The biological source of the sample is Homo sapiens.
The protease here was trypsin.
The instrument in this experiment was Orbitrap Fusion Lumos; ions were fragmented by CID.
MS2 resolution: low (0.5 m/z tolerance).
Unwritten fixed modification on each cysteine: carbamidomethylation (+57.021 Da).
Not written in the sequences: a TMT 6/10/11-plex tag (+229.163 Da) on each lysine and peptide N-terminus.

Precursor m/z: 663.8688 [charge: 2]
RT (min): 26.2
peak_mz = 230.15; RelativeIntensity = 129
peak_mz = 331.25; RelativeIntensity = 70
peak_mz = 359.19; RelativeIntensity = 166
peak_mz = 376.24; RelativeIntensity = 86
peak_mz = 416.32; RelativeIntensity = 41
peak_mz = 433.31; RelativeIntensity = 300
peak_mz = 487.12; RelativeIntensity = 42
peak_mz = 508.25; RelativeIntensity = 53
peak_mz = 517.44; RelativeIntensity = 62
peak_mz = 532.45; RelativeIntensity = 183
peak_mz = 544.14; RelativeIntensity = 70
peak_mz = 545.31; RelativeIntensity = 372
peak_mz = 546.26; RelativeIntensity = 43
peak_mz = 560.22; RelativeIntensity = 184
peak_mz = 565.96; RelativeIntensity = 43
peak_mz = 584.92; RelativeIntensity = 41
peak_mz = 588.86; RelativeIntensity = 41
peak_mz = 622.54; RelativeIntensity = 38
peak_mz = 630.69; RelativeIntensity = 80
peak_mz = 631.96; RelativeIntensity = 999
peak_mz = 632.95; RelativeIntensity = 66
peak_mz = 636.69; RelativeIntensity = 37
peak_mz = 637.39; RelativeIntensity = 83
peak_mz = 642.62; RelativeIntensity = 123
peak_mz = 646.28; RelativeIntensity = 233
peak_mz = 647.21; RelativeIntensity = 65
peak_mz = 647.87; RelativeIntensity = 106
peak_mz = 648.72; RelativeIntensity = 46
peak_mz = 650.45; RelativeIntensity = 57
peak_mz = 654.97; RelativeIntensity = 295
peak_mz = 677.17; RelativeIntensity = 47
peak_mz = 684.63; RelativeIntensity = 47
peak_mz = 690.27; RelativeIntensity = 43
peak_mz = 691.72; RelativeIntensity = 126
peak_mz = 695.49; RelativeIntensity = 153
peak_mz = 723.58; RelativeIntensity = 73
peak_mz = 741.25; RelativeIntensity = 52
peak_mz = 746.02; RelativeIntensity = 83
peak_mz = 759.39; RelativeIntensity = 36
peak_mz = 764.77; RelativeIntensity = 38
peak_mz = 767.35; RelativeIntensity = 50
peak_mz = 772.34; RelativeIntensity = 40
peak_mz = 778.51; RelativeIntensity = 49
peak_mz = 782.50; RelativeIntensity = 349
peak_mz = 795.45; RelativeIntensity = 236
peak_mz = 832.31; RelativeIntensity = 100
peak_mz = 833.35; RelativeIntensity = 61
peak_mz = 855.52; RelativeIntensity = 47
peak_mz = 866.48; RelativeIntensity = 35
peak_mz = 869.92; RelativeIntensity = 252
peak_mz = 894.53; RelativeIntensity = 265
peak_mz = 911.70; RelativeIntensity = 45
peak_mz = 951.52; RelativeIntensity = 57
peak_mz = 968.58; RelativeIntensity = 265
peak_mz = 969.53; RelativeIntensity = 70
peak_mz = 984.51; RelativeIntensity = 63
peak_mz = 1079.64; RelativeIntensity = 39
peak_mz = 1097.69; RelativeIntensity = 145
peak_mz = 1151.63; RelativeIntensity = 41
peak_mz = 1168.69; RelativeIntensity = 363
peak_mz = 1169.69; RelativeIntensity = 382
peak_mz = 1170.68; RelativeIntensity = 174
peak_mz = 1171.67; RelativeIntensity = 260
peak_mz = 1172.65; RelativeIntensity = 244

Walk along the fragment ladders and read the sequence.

Charge 2+ and m/z 663.8688 put the neutral mass of the precursor at 1325.723 Da.

y series read C-terminus first; origin at water plus a proton (19.018):
y1 376.24: +357.22 = K(+229.16)
y2 433.31: +57.07 = G
y3 532.45: +99.14 = V
y4 695.49: +163.04 = Y
y5 782.50: +87.01 = S
y? 968.58: +186.08 = tentatively W, or A + D, or E + G, or S + V, order unknown
Last y ion to whole peptide (MH+): 358.15 = E with the terminal +229.16

b series, reading in from the N-terminus, initial value a proton (1.007):
b1 359.19: +358.18 = E with the terminal +229.16
b? 545.31: +186.12 = tentatively W, or A + D, or E + G, or S + V, order unknown
b? 795.45: +250.14 = tentatively H + L/I, or S + Y, order unknown
b? 894.53: +99.08 = V
Remainder from the last b ion to MH+ minus water: 414.19 = tentatively G + K(+229.16), order unknown

That gives E<186.12>SYVGK; these steps do not settle the rest.

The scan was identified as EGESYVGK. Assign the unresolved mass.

186.12 = GE (calculated 186.064)
Total: 1325.723 Da calculated, 1325.723 Da from the precursor.

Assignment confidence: 99%
Ion assignments: 376.24: y1+; 433.31: y2+; 532.45: y3+; 695.49: y4+; 782.50: y5+; 968.58: y7+; 359.19: b1+; 545.31: b3+; 795.45: b5+; 894.53: b6+; 331.25: a1+; 517.44: a3+; 866.48: a6+; 654.97: precursor-H2O++; 546.26: b3+ isotope; 969.53: y7+ isotope